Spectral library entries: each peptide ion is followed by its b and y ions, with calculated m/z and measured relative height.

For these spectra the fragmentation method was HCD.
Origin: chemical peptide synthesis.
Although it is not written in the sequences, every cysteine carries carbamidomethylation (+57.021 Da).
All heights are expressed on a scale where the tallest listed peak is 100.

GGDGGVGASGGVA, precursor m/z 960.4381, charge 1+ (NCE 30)
287.099 33 b4
344.120 25 b5
390.198 29 y5
443.188 52 b6
461.235 19 y6
500.210 31 b7
518.257 100 y7
571.247 77 b8
617.325 50 y8
658.279 50 b9
715.301 29 b10
772.322 77 b11
871.390 88 b12

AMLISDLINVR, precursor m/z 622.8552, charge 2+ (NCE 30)
175.119 5 y1
203.085 50 b2
274.187 3 y2
316.169 52 b3
388.230 9 y3
429.253 7 b4
465.274 1 y8 2+
501.314 11 y4
516.285 1 b5
521.816 1 y9 2+
614.398 16 y5
631.312 2 b6
729.425 18 y6
816.457 100 y7
929.541 45 y8
1042.625 21 y9

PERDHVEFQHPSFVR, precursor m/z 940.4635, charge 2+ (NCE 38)
175.119 100 y1
227.103 18 b2
383.204 18 b3
421.256 9 y3
498.231 55 b4
569.767 18 b9 2+
605.341 45 y5
734.358 18 b6
827.416 27 y13 2+
863.401 18 b7
1010.469 9 b8
1017.526 27 y8
1138.528 36 b9
1146.569 36 y9
1245.637 18 y10
1275.587 18 b10
1382.696 36 y11

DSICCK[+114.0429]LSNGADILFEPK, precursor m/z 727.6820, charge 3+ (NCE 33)
147.113 22 y1
187.108 9 y3 2+
203.066 21 b2
244.166 100 y2
316.150 12 b3
373.208 12 y3
476.181 10 b4
520.277 40 y4
633.361 50 y5
636.212 5 b5
746.445 27 y6
773.417 5 y13 2+
853.433 7 y14 2+
861.472 42 y7
878.349 8 b6
932.509 17 y8
989.530 32 y9
1103.573 17 y10
1190.605 28 y11
1303.689 10 y12

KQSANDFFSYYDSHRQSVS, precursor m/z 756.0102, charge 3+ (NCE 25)
257.161 11 b2
400.704 11 y7 2+
539.749 22 y9 2+
576.310 22 y5
621.281 11 y10 2+
644.300 22 b6
664.797 22 y11 2+
713.369 11 y6
738.331 11 y12 2+
791.368 22 b7
800.401 22 y7
811.865 11 y13 2+
915.428 33 y8
938.437 11 b8
961.919 22 y16 2+
1005.435 100 y17 2+
1025.469 11 b9
1069.464 44 y18 2+
1078.491 33 y9

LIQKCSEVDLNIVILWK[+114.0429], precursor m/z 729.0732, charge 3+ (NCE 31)
227.175 24 b2
261.156 85 y1
355.234 8 b3
447.235 100 y2
537.268 34 b9 2+
560.319 46 y3
593.810 17 b10 2+
643.360 7 b5
650.832 41 b11 2+
673.403 26 y4
707.374 35 b12 2+
730.392 4 b6
756.908 8 b13 2+
772.472 27 y5
859.434 20 b7
885.556 11 y6
958.503 18 b8
999.599 9 y7
1073.530 30 b9
1186.614 9 b10
1300.657 12 b11

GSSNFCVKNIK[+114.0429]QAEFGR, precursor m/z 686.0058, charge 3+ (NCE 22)
145.061 6 b2
175.119 5 y1
232.140 8 y2
346.136 9 b4
354.177 9 y6 2+
379.209 10 y3
475.246 26 y7 2+
493.204 13 b5
508.251 24 y4
531.788 10 y8 2+
554.266 5 b10 2+
579.289 49 y5
588.810 11 y9 2+
652.857 44 y10 2+
675.335 46 b11 2+
702.391 29 y11 2+
707.347 70 y6
739.364 23 b12 2+
752.303 8 b7
774.883 16 b13 2+
782.407 100 y12 2+
855.941 50 y13 2+
912.939 38 b15 2+
949.485 19 y7
956.478 32 y15 2+
994.441 10 b9
1107.525 13 b10

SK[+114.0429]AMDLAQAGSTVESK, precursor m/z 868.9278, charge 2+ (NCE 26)
147.113 5 y1
234.145 22 y2
330.177 40 b2
363.187 20 y3
401.214 38 b3
462.256 9 y4
532.255 22 b4
563.304 9 y5
647.282 25 b5
650.336 6 y6
707.357 46 y7
760.366 39 b6
778.394 53 y8
825.412 10 y15 2+
831.403 37 b7
906.453 49 y9
959.461 23 b8
977.490 77 y10
1030.499 23 b9
1087.520 6 b10
1090.574 41 y11
1174.552 7 b11
1205.601 55 y12
1275.600 6 b12
1336.641 54 y13
1374.668 10 b13
1407.678 100 y14
1503.711 10 b14